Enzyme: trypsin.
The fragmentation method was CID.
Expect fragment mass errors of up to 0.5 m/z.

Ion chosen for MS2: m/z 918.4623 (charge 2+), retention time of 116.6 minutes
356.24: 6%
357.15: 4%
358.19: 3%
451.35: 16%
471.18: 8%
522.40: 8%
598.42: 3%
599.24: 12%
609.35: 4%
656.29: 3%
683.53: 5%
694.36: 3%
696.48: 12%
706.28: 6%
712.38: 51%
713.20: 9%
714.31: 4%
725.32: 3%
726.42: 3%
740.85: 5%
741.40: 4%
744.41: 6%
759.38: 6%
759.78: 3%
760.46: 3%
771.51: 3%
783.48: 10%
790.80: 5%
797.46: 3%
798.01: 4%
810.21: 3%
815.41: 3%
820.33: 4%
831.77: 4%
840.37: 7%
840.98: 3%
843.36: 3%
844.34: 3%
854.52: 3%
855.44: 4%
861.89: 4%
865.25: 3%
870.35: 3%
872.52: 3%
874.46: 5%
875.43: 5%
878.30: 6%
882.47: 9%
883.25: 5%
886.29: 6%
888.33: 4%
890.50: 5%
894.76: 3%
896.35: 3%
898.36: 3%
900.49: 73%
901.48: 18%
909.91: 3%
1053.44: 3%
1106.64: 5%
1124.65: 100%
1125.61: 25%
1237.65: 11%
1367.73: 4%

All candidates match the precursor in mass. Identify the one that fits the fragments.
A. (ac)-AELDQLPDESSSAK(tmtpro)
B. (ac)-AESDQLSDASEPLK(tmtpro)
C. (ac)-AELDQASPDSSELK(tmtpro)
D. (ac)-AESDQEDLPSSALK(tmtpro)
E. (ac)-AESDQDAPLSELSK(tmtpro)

A
The matched b and y ions number 16 for A, 6 for B, 10 for C, 4 for D and 5 for E.

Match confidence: firm, 99%
Fragment annotation:
| m/z | ion |
|---|---|
| 1124.65 | y8 |
| 712.38 | b6 |
| 1125.61 | y8 M+1 |
| 451.35 | y1 |
| 696.48 | y4 |
| 599.24 | b5 |
| 1237.65 | y9 |
| 783.48 | y5 |
| 713.20 | b6 M+1 |
| 522.40 | y2 |
| 471.18 | b4 |
| 356.24 | b3 |
| 1106.64 | y8-18 |
| 683.53 | y10(2+) |
| 609.35 | y3 |
| 797.46 | y12(2+) |
| 1053.44 | b9 |
| 694.36 | b6-18 |